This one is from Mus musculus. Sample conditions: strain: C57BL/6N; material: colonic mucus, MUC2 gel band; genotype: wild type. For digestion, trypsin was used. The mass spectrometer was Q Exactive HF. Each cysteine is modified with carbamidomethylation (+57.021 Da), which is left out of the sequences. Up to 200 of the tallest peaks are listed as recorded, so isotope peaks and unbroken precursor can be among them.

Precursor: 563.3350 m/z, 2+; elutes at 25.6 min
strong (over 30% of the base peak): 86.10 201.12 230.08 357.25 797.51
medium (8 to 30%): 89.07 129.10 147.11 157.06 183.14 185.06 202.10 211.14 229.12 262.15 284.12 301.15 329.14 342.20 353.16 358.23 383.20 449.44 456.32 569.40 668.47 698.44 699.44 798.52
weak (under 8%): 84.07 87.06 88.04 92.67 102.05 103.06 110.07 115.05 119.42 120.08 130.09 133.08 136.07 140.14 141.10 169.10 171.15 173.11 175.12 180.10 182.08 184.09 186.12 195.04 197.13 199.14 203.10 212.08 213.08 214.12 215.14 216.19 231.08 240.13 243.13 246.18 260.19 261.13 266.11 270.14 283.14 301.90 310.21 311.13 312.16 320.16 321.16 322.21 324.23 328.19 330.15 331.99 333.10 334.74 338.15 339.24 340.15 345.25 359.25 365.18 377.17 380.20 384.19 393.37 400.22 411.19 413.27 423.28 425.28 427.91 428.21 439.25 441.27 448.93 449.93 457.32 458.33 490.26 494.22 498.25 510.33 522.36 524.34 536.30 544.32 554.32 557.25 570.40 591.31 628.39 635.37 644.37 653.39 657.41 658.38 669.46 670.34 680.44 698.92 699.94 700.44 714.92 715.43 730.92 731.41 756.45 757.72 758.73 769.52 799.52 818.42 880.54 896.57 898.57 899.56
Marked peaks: 147.11 y1, 260.19 y2, 357.25 y3, 456.32 y4, 569.40 y5, 698.44 y6, 797.51 y7, 896.57 y8, 230.08 b2, 329.14 b3, 428.21 b4, 557.25 b5, 670.34 b6, 129.10 y1-H2O, 130.09 y1-NH3, 339.24 y3-H2O, 680.44 y6-H2O, 311.13 b3-H2O, 411.19 b4-NH3, 88.04 a1, 301.15 a3, 400.22 a4, 554.32 prec-H2O(2+), 171.15 VV-CO internal, 186.12 NV-CO internal, 197.13 VP internal, 199.14 VV internal, 211.14 PL internal, 214.12 NV internal, 215.14 EI-CO internal, 243.13 EI internal, 310.21 IVP internal, 328.19 VVE internal, 342.20 VEI internal, 439.25 EIVP internal, 441.27 VVEI internal, 86.10 L/I immonium, 102.05 E immonium, 231.08 b2 M+1, 330.15 b3 M+1, 570.40 y5 M+1, 699.44 y6 M+1, 700.44 y6 M+2, 798.52 y7 M+1, 799.52 y7 M+2
Likeliest peptide: DNVVEIVPLK
Confidence: fairly confident, 90%
Alternative assignments: -
Formula: C51H88N12O16; Error: +10.0 ppm; Source protein: Mucin-2 (Muc2, Q80Z19); Observed mass: 1124.655 Da; Cleavage: one end was not made by the enzyme